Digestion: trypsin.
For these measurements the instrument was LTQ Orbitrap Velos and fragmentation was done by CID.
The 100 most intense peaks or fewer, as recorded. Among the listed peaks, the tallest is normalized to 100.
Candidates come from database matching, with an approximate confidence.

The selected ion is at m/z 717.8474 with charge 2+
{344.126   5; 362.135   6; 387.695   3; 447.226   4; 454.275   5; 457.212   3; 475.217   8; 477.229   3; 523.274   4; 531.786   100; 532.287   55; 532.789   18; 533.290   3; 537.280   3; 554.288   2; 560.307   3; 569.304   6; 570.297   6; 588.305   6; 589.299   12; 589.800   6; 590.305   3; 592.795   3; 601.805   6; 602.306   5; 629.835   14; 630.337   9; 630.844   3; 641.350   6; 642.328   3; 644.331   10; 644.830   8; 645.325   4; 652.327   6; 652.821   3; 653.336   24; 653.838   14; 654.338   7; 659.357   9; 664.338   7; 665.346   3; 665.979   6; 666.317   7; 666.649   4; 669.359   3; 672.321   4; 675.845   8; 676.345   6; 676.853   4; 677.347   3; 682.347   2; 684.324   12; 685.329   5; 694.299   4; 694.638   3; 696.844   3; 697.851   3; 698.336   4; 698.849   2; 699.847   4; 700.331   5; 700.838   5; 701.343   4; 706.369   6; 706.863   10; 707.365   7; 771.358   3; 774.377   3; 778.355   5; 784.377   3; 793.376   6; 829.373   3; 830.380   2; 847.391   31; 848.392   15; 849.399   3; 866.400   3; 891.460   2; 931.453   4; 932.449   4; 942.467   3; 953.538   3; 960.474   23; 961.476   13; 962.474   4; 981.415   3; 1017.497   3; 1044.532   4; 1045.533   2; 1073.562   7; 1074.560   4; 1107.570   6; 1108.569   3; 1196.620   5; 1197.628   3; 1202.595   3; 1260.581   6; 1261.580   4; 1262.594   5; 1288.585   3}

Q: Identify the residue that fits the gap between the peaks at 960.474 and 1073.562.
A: Between the peaks lies a gap of 113.088, matching leucine or isoleucine (L/I), for which the residue mass is 113.084.

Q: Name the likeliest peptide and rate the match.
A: {"MTEILYDDGLHK": 0.99}

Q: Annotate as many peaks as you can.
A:
344.13 → b3-H2O
362.14 → b3
447.23 → a4
454.28 → y4
457.21 → b4-H2O
475.22 → b4
537.28 → y9++
560.31 → a5
569.30 → y5
570.30 → b5-H2O
588.31 → b5
592.80 → y10-H2O++
601.81 → y10++
602.31 → y10++ 13C
652.33 → y11++
666.32 → y6-H2O
684.32 → y6
685.33 → y6 13C
829.37 → y7-H2O
830.38 → y7-H2O 13C
847.39 → y7
848.39 → y7 13C
849.40 → y7 13C2
866.40 → b7
942.47 → y8-H2O
960.47 → y8
961.48 → y8 13C
962.47 → y8 13C2
981.42 → b8
1073.56 → y9
1074.56 → y9 13C
1202.60 → y10
1260.58 → a11
1261.58 → a11 13C
1262.59 → a11 13C2
1288.59 → b11